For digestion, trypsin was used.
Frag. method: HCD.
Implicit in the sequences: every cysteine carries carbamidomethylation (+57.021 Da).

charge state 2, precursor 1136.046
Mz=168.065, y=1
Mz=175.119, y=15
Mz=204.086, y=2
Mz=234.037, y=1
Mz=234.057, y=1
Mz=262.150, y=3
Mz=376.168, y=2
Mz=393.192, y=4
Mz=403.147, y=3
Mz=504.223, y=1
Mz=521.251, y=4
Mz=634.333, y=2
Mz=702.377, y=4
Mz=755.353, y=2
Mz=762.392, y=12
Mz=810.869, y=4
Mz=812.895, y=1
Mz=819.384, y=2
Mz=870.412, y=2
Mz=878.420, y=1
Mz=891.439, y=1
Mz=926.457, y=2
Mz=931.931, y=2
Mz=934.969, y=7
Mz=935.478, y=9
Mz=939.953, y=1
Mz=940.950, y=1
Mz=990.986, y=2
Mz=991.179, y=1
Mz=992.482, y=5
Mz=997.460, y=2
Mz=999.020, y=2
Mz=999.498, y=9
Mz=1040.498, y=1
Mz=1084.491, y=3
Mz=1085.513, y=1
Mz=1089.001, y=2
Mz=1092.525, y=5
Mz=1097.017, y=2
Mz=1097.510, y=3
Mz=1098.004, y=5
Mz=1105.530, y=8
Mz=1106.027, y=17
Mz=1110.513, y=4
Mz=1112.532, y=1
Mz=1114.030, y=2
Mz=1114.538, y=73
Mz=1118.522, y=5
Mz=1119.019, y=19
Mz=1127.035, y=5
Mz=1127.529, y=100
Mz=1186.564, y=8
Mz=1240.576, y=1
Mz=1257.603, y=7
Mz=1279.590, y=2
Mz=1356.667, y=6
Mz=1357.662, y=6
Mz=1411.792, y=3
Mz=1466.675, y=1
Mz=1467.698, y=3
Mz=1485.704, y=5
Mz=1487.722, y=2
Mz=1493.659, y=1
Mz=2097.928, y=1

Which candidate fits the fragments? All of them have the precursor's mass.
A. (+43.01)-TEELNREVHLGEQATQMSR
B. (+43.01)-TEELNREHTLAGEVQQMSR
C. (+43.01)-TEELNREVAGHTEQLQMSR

Pick C, (+43.01)-TEELNREVAGHTEQLQMSR. Tally of matched b and y ions: 13 for A, 11 for B and 21 for C.

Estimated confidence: very strong, 99%
Peaks accounted for:
  1127.529 parent-NH3²⁺
  175.119 y1
  762.392 y6
  999.498 y17²⁺
  935.478 y16²⁺ 13C
  1186.564 y10
  1257.603 y11
  934.969 y16²⁺
  1357.662 y12 13C
  1356.667 y12
  992.482 y8
  1485.704 y13
  1127.035 parent-H2O²⁺
  393.192 y3
  810.869 b14-NH3²⁺
  521.251 y4
  262.150 y2
  403.147 b3
  1467.698 y13-H2O
  819.384 b14²⁺
  926.457 y16-NH3²⁺
  755.353 b13²⁺
  1279.590 b11
  634.333 y5
  997.460 b8-NH3
  990.986 y17-NH3²⁺
  376.168 y3-NH3
  504.223 y4-NH3
  1240.576 y11-NH3
  939.953 b16²⁺
  891.439 y7
  1112.532 y9-NH3
  812.895 y14-NH3²⁺
  878.420 y15²⁺
  1085.513 b9